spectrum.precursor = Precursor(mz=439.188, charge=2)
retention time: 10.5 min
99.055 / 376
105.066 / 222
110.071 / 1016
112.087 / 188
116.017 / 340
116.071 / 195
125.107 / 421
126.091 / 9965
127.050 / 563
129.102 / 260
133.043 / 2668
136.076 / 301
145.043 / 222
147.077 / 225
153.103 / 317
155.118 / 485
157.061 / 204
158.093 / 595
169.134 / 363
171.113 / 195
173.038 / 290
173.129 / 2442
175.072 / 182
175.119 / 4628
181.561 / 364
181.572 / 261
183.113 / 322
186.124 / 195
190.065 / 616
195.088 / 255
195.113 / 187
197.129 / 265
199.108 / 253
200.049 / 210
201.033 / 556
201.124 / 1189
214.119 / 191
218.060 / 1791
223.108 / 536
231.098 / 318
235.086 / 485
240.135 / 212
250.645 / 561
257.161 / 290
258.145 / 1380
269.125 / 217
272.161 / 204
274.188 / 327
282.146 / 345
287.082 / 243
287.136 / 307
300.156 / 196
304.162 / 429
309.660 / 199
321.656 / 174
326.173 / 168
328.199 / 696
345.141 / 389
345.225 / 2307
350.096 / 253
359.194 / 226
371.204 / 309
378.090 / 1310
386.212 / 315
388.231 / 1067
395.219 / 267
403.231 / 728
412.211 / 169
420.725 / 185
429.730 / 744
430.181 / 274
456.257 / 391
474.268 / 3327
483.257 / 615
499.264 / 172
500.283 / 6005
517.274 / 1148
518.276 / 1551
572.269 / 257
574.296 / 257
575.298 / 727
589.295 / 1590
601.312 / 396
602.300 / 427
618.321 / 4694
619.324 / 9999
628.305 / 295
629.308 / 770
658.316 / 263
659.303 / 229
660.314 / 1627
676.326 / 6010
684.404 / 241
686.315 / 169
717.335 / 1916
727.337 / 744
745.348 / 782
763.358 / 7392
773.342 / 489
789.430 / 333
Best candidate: C(+57.02)GC(+57.02)PVER
Confidence in the match: 0.99
Formula: C33H56N12O12S2 | Monoisotopic mass: 876.3582 Da | Matched intensity: 25% | Cleavages seen: 6 of 6 | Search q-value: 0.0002 | From protein: tRNA pseudouridine synthase 1 (PUS1, Q12211) | Residues: 374-380 | Neutral mass: 876.361 Da | Stretches of unproven order: none
Annotated peaks: 175.119 = y1, 304.162 = y2, 403.231 = y3, 500.283 = y4, 250.645 = y4^2, 660.314 = y5, 717.335 = y6, 218.060 = b2, 378.090 = b3, 158.093 = y1-NH3, 287.136 = y2-NH3, 483.257 = y4-NH3, 321.656 = y5-H2O^2, 200.049 = b2-H2O, 133.043 = a1, 190.065 = a2, 350.096 = a3, 430.181 = parent-H2O^2, 326.173 = int PVE, 112.087 = imm R-NH3

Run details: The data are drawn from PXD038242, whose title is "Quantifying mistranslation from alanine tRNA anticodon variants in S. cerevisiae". The sample analysed here came from Saccharomyces cerevisiae. Sample details: material: cells; medium: medium lacking leucine and uracil. Digestion of the proteins employed trypsin. Instrument: Orbitrap Eclipse, HCD.